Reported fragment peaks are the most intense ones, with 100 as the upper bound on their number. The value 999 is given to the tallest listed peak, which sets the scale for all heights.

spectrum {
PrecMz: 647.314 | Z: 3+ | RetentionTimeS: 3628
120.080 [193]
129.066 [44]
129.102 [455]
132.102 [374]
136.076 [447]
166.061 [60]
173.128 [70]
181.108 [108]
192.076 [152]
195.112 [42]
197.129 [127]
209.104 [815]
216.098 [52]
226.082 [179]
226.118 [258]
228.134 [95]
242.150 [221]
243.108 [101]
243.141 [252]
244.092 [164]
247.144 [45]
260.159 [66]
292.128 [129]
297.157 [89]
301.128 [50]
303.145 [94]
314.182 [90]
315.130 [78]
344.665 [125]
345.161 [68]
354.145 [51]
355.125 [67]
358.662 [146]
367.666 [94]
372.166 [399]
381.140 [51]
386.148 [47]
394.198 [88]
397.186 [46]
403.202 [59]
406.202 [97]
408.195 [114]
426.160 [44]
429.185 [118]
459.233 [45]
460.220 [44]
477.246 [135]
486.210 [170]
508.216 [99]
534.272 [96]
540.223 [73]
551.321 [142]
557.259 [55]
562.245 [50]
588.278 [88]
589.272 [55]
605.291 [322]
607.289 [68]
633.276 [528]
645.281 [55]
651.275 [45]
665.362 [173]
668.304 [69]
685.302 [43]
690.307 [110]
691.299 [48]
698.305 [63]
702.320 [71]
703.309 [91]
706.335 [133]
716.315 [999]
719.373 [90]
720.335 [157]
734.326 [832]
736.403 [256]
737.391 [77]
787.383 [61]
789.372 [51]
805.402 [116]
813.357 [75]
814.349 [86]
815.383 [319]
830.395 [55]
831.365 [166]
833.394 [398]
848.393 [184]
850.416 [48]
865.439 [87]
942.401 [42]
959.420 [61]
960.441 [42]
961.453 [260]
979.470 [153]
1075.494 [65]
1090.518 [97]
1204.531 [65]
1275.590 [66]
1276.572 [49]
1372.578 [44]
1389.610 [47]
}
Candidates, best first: {"AHYGGFTVQNEANKYQI": "99%"}
Modifications: none
Share of listed intensity explained: 65%
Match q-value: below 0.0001
Protein's organism: Homo sapiens
Stretches of unproven order: A1-H2, K14-Y15
Interpreted peaks: 120.080 = immonium F | 132.102 = y(1) | 136.076 = immonium Y | 181.108 = a(2) | 209.104 = b(2) | 216.098 = NE-CO internal | 226.082 = NE-H2O internal | 228.134 = VQ internal | 242.150 = y(2)-H2O | 243.108 = QN internal | 244.092 = NE internal | 260.159 = y(2) | 292.128 = YQ internal | 301.128 = HY internal | 314.182 = ANK internal | 315.130 = NEA internal | 358.662 = b(7)-H2O²⁺ | 367.666 = b(7)²⁺ | 372.166 = b(3) | 406.202 = y(3)-NH3 | 408.195 = b(8)-H2O²⁺ | 429.185 = b(4) | 477.246 = ANKY internal | 486.210 = b(5) | 551.321 = y(4) | 633.276 = b(6) | 665.362 = y(5) | 706.335 = a(7) | 716.315 = b(7)-H2O | 719.373 = y(6)-NH3 | 734.326 = b(7) | 736.403 = y(6) | 805.402 = a(8) | 815.383 = b(8)-H2O | 833.394 = b(8) | 865.439 = y(7) | 961.453 = b(9) | 979.470 = y(8) | 1075.494 = b(10) | 1090.518 = y(9)-NH3 | 1204.531 = b(11) | 1275.590 = b(12) | 1372.578 = b(13)-NH3 | 1389.610 = b(13)

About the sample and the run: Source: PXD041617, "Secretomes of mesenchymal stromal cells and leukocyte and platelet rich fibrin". Species sampled: Homo sapiens. Sample details: material: L-PRF conditioned medium; extract: conditioned medium, 3 kDa ultrafiltration. The digestion used trypsin. Run on LTQ Orbitrap Elite, fragmented with HCD.